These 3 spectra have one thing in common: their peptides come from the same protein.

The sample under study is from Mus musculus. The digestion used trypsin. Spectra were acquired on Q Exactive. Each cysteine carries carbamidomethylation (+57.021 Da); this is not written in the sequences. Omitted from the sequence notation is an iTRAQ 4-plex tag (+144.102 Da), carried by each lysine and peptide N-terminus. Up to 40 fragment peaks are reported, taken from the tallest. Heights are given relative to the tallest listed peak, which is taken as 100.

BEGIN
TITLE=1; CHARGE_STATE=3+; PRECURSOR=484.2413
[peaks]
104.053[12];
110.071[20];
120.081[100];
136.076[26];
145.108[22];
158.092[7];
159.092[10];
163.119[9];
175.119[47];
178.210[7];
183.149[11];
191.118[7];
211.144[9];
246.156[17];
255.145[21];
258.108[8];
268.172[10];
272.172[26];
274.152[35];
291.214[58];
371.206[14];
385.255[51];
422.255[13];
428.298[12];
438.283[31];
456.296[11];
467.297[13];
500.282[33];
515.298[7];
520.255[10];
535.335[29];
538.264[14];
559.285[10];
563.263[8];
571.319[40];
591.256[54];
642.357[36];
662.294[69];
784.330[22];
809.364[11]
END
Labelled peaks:
175.12 → y1 +R
272.17 → y2 +P
385.26 → y3 +I
500.28 → y4 +D
571.32 → y5 +A
642.36 → y6 +A
274.15 → b1 +E
591.26 → b4 +MGE
662.29 → b5 +A
809.36 → b6 +F
158.09 → y1-NH3
255.15 → y2-NH3
246.16 → a1
563.26 → a4
183.15 → int(IP-CO)
211.14 → int(IP)
258.11 → int(GEA)
104.05 → immonium M
120.08 → immonium F
145.11 → tag ion
Best hit: EMGEAFAADIPR (99%)

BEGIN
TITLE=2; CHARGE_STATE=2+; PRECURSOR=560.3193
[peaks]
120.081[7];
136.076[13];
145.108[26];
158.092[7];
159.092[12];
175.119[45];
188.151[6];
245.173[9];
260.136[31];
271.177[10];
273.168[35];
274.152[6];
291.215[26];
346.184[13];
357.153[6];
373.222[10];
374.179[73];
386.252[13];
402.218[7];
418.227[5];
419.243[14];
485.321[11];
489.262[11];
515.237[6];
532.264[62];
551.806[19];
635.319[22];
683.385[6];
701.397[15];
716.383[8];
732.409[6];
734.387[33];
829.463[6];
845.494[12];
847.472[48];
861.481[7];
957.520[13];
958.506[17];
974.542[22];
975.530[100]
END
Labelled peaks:
175.12 → y1 +R
419.24 → y3 +ML
635.32 → y5 +SE
734.39 → y6 +V
847.47 → y7 +I
273.17 → b1 +Q
386.25 → b2 +I
485.32 → b3 +V
701.40 → b5 +SE
158.09 → y1-NH3
271.18 → y2-NH3
402.22 → y3-NH3
716.38 → y6-H2O
829.46 → y7-H2O
683.39 → b5-H2O
245.17 → a1
551.81 → precursor-NH3^2+
145.11 → tag ion
Best hit: QIVSEMLR (99%)

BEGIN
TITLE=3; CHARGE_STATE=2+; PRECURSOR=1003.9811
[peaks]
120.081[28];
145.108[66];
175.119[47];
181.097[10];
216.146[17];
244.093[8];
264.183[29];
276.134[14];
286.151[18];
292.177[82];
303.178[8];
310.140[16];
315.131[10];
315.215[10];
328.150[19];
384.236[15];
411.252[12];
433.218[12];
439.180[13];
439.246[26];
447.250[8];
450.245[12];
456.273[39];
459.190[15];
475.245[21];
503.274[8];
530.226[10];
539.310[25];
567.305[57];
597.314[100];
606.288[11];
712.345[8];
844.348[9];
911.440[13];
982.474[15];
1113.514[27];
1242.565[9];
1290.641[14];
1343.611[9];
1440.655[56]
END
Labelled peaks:
175.12 → y1 +R
303.18 → y2 +Q
450.25 → y3 +F
597.31 → y4 +F
712.35 → y5 +D
911.44 → y7 +AQ
982.47 → y8 +A
1113.51 → y9 +M
1242.57 → y10 +E
1343.61 → y11 +T
1440.66 → y12 +P
292.18 → b1 +F
439.25 → b2 +F
567.31 → b3 +Q
286.15 → y2-NH3
433.22 → y3-NH3
264.18 → a1
411.25 → a2
539.31 → a3
244.09 → int(QD)
276.13 → int(FQ)
310.14 → int(PTE-H2O)
315.13 → int(AQD)
328.15 → int(PTE)
459.19 → int(PTEM)
530.23 → int(PTEMA)
120.08 → immonium F
145.11 → tag ion
Best hit: FFQPTEMAAQDFFQR (99%)

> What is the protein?
AP-2 complex subunit alpha-1 (Ap2a1, P17426).

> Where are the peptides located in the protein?
EMGEAFAADIPR (142-153), QIVSEMLR (404-411), FFQPTEMAAQDFFQR (864-878).

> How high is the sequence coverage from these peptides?
35 of 977 residues; coverage 4%.